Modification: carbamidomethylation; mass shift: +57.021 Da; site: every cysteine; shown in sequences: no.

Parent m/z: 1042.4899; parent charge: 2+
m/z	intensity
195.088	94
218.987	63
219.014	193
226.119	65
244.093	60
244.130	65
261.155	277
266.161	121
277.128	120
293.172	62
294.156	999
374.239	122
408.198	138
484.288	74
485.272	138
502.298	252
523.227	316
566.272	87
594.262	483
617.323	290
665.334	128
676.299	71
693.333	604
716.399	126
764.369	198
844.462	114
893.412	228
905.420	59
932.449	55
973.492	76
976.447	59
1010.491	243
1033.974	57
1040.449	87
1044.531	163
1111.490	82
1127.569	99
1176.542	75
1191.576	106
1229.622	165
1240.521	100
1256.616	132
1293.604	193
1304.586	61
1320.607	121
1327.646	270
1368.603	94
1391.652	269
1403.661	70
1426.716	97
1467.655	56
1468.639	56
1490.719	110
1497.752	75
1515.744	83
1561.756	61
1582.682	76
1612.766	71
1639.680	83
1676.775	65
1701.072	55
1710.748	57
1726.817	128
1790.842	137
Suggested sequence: KHNDAVDEMAEQVDQLNK (0.99)
Mods: none; Formula: C85H138N26O33S; Monoisotopic mass: 2082.9640 Da; Source protein: RH59876p (Mhc-RB, B8A423); Organism: Drosophila melanogaster; Residues the ladder does not order: K1-H2, N3-A5, D7-M9, N17-K18
Annotation:
- 244.130: y2-NH3
- 261.155: y2
- 266.161: b2
- 374.239: y3
- 484.288: y4-H2O
- 485.272: y4-NH3
- 502.298: y4
- 566.272: b5
- 617.323: y5
- 665.334: b6
- 716.399: y6
- 844.462: y7
- 973.492: y8
- 1033.974: precursor-NH3^2
- 1040.449: b9
- 1044.531: y9
- 1111.490: b10
- 1240.521: b11
- 1368.603: b12
- 1467.655: b13
- 1582.682: b14
- 1710.748: b15

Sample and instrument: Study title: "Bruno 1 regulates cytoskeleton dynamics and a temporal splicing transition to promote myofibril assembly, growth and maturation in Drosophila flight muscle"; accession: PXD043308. The biological material was derived from Drosophila melanogaster. Conditions of this sample: material: flight muscle. Digest: trypsin. Spectra were acquired by HCD fragmentation; the instrument was Q Exactive HF.